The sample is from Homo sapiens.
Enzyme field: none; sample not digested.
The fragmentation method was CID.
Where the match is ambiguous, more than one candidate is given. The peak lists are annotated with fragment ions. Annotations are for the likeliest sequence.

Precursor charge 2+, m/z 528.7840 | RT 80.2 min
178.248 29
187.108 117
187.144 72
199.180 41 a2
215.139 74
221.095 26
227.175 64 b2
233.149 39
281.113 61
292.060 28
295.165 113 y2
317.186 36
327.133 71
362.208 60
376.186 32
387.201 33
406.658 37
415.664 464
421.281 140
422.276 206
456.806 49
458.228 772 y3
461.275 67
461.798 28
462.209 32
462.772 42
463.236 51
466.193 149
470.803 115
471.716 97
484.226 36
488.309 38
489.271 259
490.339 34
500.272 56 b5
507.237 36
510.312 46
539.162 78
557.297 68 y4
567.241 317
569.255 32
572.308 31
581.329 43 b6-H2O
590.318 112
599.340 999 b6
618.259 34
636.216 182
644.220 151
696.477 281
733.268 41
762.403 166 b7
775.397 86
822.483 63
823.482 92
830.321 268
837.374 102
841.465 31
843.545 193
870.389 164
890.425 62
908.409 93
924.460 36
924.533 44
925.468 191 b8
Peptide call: LLDSAVYYL
Assignment confidence: secure
Elemental formula: C51H77N9O15
Monoisotopic mass: 1055.5539 Da
Precursor error: -0.4 ppm
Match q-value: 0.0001
Protein match: Guanine nucleotide-binding protein subunit alpha-15 (GNA15, P30679)
Species: Homo sapiens
Another precursor seems to contribute: LFDITGQDF (2+), giving y2 281.113, b3 376.186, y4 466.193, b4 489.271, y5 567.241, b5 590.318, b7 775.397, b8 890.425